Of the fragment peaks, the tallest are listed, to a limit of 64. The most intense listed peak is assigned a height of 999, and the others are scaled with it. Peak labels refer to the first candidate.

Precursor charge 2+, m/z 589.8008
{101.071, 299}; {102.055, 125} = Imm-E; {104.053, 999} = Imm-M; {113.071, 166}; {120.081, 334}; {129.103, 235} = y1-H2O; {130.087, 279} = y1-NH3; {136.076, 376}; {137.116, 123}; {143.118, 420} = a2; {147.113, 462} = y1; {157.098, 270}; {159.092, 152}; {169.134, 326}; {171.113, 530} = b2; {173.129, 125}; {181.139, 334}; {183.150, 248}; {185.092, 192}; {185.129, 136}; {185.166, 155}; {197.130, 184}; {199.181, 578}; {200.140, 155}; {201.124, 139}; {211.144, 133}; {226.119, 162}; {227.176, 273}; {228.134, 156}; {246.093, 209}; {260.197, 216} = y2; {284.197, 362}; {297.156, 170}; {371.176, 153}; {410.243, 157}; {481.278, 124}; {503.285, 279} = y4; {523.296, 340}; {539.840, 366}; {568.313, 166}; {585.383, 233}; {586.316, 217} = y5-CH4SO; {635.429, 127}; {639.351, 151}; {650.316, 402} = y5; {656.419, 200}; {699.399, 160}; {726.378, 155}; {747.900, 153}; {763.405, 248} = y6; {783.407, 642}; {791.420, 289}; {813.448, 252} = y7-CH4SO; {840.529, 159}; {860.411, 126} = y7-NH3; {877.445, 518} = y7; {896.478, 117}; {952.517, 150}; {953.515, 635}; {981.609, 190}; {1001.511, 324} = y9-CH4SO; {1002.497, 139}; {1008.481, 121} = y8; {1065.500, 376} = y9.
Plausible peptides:
* LGMNLM[Oxidation]NELK (firm)
Monoisotopic mass: 1177.5835 Da; Error: +3.0 ppm; Backbone bonds with an ion: 8 of 9; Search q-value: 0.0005; Precursor neutral mass: 1177.587 Da; Residues the ladder does not order: N7-E8

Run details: Sample species: Homo sapiens. Conditions of this sample: strain: MKN-74; material: cells; health: stomach cancer; fraction: fraction 7. The enzyme used for digestion was trypsin. Fragmentation by HCD; spectra measured on Q Exactive.